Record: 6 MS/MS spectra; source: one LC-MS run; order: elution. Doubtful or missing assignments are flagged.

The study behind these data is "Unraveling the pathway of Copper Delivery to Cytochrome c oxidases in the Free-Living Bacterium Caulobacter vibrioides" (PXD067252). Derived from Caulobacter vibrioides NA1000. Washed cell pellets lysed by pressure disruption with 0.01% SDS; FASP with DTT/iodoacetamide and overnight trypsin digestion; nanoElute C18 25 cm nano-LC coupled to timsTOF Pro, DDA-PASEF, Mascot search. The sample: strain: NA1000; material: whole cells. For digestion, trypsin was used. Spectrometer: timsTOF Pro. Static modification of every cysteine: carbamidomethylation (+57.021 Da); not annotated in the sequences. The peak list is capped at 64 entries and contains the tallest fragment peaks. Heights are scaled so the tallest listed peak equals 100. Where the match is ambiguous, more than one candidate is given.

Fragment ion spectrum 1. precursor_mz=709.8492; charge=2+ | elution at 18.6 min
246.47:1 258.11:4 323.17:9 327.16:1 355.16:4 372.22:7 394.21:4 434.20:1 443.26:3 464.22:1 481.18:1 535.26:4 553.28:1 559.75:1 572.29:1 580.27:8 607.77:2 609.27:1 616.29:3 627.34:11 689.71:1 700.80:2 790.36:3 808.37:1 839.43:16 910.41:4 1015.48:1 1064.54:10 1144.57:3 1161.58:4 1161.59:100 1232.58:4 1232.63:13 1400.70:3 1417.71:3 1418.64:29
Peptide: GEAPPQPDPSAPQK (confidence 99%)
Precursor error: +0.1 ppm
Intensity explained: 69%
Bond coverage: 7 of 13
Protein's organism: Caulobacter vibrioides
Measured neutral mass: 1417.684 Da
Marked peaks: b3 (258.11); b4 (355.16); y3 (372.22); APPQ internal (394.21); b5-H2O (434.20); y4 (443.26); y11-H2O²⁺ (572.29); b6 (580.27); y6 (627.34); y8 (839.43); y10 (1064.54); y11-NH3 (1144.57); y11 (1161.59); y12 (1232.63)

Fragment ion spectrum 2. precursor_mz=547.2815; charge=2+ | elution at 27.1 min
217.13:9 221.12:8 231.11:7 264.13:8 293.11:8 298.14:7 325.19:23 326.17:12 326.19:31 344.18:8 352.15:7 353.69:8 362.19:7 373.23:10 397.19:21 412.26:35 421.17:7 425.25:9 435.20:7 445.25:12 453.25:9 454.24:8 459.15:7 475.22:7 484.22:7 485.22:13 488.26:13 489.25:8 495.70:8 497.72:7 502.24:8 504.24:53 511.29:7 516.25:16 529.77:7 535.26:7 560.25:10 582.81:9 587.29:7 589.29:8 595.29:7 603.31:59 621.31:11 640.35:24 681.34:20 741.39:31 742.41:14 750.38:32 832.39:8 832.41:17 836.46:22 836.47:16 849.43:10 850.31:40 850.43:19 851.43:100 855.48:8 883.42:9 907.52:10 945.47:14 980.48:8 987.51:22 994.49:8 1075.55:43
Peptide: LETFVDANGK (confidence 99%)
Precursor error: +3.0 ppm
Intensity explained: 27%
Bond coverage: 5 of 9
Protein's organism: Caulobacter vibrioides
Measured neutral mass: 1092.548 Da
Marked peaks: b3-H2O (326.17); b3 (344.18); y5 (504.24); y6 (603.31); y7 (750.38); y8 (851.43); y9 (980.48)

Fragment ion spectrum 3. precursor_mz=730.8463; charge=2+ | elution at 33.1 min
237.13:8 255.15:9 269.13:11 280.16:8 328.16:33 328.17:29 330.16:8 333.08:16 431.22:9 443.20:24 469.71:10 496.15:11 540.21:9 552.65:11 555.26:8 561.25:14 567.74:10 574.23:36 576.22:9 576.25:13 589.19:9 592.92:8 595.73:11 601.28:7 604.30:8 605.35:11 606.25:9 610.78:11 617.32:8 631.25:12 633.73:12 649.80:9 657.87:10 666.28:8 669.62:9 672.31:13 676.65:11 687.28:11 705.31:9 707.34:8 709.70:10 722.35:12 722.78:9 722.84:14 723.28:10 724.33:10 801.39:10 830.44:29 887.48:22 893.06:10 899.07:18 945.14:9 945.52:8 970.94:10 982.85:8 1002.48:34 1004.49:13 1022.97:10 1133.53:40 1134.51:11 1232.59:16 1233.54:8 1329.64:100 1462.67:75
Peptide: MPVMDGPEAASSLR (confidence 90%)
Precursor error: -1.3 ppm
Intensity explained: 33%
Bond coverage: 6 of 13
Protein's organism: Caulobacter vibrioides
Measured neutral mass: 1459.678 Da
Marked peaks: b3 (328.17); PVMD internal (443.20); b5 (574.23); b6 (631.25); y8 (830.44); y10 (1002.48); y11 (1133.53); y12 (1232.59); y13 (1329.64)

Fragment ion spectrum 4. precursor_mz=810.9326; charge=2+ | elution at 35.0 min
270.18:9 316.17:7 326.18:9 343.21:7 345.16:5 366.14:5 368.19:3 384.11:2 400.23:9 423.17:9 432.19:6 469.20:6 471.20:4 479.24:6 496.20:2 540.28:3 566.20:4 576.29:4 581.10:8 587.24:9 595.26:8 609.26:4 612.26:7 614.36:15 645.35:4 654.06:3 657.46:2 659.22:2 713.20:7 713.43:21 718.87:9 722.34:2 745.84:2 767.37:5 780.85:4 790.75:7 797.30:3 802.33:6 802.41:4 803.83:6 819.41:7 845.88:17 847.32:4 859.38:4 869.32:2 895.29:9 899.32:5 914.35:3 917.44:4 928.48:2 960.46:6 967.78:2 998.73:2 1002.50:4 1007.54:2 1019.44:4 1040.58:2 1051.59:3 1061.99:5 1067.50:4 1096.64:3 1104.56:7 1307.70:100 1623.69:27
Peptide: LAEPDGPEVVTIGPAR (confidence 90%)
Precursor error: -0.8 ppm
Intensity explained: 37%
Bond coverage: 6 of 15
Protein's organism: Caulobacter vibrioides
Measured neutral mass: 1619.851 Da
Marked peaks: y3-NH3 (326.18); y3 (343.21); y4 (400.23); y6 (614.36); y13-H2O²⁺ (645.35); y7 (713.43); y14²⁺ (718.87); y13 (1307.70)

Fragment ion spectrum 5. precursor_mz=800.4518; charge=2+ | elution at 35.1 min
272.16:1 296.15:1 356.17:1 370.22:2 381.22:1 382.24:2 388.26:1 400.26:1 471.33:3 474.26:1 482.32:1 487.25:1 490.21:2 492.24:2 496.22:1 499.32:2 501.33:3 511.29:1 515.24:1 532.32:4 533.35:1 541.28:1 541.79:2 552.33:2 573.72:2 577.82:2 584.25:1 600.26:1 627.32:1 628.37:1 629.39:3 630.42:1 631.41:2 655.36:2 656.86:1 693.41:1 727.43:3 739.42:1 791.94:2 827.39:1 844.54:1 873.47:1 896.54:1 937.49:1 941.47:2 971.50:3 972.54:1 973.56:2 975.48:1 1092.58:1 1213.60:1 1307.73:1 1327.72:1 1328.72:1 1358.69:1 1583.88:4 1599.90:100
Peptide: KLGTVEVEDQLLGAK (confidence 90%)
Precursor error: +0.7 ppm
Intensity explained: 66%
Bond coverage: 7 of 14
Protein's organism: Caulobacter vibrioides
Measured neutral mass: 1598.889 Da
Marked peaks: b4-H2O (382.24); y4 (388.26); b4 (400.26); b5 (499.32); y5 (501.33); b10-H2O²⁺ (541.28); b6 (628.37); y6 (629.39); b7 (727.43); precursor-NH3²⁺ (791.94); y8 (873.47); b9 (971.50); y9 (972.54); b12-H2O (1307.73); precursor (1599.90)

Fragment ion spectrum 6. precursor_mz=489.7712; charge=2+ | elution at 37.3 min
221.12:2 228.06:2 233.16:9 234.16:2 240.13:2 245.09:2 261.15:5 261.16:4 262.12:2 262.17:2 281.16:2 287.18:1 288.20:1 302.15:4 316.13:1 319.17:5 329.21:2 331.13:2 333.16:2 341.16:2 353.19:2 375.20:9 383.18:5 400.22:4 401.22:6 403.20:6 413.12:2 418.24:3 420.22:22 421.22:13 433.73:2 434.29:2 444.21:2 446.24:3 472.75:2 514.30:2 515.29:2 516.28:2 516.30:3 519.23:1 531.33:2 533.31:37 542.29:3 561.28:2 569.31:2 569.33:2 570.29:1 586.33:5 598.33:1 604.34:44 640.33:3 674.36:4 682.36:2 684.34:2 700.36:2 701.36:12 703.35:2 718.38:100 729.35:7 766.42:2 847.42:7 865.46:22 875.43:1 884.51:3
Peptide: M(+15.99)KVAASSLR (confidence 70%)
Measured neutral mass: 977.528 Da
Marked peaks: y2 (288.20); b3 (375.20); a4 (418.24); b4 (446.24); y5-H2O (515.29); y5-NH3 (516.28); y5 (533.31); y6-H2O (586.33); y6 (604.34)